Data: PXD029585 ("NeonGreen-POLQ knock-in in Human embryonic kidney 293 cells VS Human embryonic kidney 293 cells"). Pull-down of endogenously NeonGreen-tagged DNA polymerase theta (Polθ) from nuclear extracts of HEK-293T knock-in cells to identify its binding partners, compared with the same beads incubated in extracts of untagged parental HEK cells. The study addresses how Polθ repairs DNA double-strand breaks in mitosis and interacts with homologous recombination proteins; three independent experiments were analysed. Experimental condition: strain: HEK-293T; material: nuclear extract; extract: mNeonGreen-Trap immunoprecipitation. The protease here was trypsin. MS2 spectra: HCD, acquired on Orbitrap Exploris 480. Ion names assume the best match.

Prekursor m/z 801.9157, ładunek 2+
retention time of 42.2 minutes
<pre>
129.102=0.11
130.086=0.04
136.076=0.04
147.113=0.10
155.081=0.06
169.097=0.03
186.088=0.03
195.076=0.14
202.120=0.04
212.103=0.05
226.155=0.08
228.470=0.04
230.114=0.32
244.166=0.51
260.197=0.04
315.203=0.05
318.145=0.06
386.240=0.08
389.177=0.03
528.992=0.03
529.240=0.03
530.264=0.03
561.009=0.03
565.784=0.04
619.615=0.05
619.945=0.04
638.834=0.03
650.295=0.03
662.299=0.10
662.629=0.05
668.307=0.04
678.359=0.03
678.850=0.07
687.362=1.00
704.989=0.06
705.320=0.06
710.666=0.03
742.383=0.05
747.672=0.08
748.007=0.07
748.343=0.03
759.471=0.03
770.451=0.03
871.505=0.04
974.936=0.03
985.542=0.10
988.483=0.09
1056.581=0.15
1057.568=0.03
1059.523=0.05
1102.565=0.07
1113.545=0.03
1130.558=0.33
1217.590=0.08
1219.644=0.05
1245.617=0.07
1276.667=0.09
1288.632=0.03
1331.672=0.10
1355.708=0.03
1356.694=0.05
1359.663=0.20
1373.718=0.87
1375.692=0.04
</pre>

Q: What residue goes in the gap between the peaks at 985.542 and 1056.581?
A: Spacing 71.039 -> alanine (A), residue mass 71.037.

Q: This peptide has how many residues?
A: 15 residues in total.

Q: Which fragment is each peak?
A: y1 147.113; y2 244.166; y3 315.203; y4 386.240; y7 770.451; y8 871.505; y9 985.542; y10 1056.581; y11 1219.644; y12 1276.667; y12++ 638.834; y13 1373.718; y13++ 687.362; b2 230.114; b10 1102.565; b11 1217.590; b12 1288.632; b13 1359.663; y1-H2O 129.102; y1-NH3 130.086; y2-H2O 226.155; y13-H2O 1355.708; y13-NH3 1356.694; y13-H2O++ 678.359; y13-NH3++ 678.850; y14-H2O++ 742.383; b2-H2O 212.103; b5-H2O 529.240; a2 202.120; a13 1331.672; internal PG 155.081; internal AP 169.097; internal AN 186.088; internal PGY 318.145; imm(Y) 136.076

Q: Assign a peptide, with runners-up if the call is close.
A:
  TQPGYANTLRDAAPK, 99%

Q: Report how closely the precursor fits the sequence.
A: The calculated m/z comes out at 801.9154, for an error of +0.4 ppm.

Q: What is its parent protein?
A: Solute carrier family 25 member 3 (SLC25A3, Q00325), residues 192 to 206.

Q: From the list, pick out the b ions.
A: b2, b10, b11, b12 and b13.

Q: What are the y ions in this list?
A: y1, y2, y3, y4, y7, y8, y9, y10, y11, y12 and y13.